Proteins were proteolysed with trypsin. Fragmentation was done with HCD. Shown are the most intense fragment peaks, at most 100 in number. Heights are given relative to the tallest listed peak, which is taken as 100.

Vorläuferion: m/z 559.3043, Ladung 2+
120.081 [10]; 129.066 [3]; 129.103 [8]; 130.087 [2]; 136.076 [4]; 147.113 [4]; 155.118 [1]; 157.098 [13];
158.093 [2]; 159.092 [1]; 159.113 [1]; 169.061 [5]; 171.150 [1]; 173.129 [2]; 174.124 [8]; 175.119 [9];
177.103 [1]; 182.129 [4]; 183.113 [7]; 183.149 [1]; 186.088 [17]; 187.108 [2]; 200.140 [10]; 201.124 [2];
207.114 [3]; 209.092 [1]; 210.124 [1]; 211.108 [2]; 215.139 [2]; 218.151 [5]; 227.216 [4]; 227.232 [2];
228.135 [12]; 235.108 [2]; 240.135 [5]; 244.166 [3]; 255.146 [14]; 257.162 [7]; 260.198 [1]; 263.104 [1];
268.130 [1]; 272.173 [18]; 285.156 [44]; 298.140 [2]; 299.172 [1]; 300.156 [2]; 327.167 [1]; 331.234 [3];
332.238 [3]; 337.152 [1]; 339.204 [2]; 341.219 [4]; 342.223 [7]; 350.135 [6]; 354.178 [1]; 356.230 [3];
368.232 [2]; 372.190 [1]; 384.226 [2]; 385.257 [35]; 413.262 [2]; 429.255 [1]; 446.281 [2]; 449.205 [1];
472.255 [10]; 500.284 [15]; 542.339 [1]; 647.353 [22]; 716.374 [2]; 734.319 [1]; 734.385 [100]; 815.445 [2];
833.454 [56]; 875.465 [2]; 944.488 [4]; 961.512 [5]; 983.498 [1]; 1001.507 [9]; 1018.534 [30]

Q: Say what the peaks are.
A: 175.119 [y1], 272.173 [y2], 385.257 [y3], 500.284 [y4], 647.353 [y5], 734.385 [y6], 833.454 [y7], 961.512 [y8], 1018.534 [y9], 157.098 [b2], 285.156 [b3], 384.226 [b4], 158.093 [y1-17], 255.146 [y2-17], 368.232 [y3-17], 716.374 [y6-18], 815.445 [y7-18], 944.488 [y8-17], 472.255 [y8-18^2+], 1001.507 [y9-17], 268.130 [b3-17], 129.103 [a2], 257.162 [a3], 356.230 [a4], 159.113 [internal-VS-28], 186.088 [internal-GQ], 187.108 [internal-VS], 200.140 [internal-QV-28], 207.114 [internal-SF-28], 228.135 [internal-QV], 235.108 [internal-SF], 263.104 [internal-FD], 350.135 [internal-SFD], 372.190 [internal-GQVS], 449.205 [internal-VSFD], 120.081 [immonium F]

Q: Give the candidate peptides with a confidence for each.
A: VGQVSFDLPR [99%]

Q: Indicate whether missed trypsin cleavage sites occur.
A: It has none.

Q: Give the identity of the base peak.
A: The signal at m/z 734.385 is annotated y6: the last 6 residues (SFDLPR), charge 1+.